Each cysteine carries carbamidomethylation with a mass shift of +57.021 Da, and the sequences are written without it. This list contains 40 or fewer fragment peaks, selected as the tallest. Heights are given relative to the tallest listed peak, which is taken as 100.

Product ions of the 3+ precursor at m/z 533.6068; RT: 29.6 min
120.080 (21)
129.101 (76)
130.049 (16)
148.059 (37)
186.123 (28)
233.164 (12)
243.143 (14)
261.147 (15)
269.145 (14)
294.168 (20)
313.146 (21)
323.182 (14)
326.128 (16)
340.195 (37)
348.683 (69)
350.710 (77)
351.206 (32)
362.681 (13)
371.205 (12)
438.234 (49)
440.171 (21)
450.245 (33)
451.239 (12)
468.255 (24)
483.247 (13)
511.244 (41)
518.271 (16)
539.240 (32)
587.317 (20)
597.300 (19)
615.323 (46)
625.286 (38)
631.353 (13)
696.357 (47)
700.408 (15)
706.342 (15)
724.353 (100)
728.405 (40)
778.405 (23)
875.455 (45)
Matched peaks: imm. F = 120.080, y_1-18 = 130.049, y_1 = 148.059, b_2 = 186.123, b_3 = 243.143, y_2 = 261.147, b_7^2 = 313.146, int(GMH) = 326.128, int(PGGK) = 340.195, b_8^2 = 362.681, int(GGKQ) = 371.205, y_8^2 = 438.234, int(PGGKQ) = 468.255, a_5 = 483.247, b_5 = 511.244, int(PGGKQF) = 615.323, b_7 = 625.286, a_8 = 696.357, b_8-18 = 706.342, b_8 = 724.353, y_7 = 778.405, y_8 = 875.455
Sequence: GKGMHGGVPGGKQFIE
Confidence: very strong, 99%
Modifications: none
Error: -3.1 ppm
Intensity explained: 56%
Bond coverage: 8 of 15
From protein: Extracellular glycoprotein lacritin (LACRT, Q9GZZ8)
Taxon: Homo sapiens

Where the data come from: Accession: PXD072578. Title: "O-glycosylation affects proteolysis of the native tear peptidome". Origin (species): Homo sapiens. No enzymatic digestion preceded the measurement of these peptides. Measured on Orbitrap Eclipse (HCD).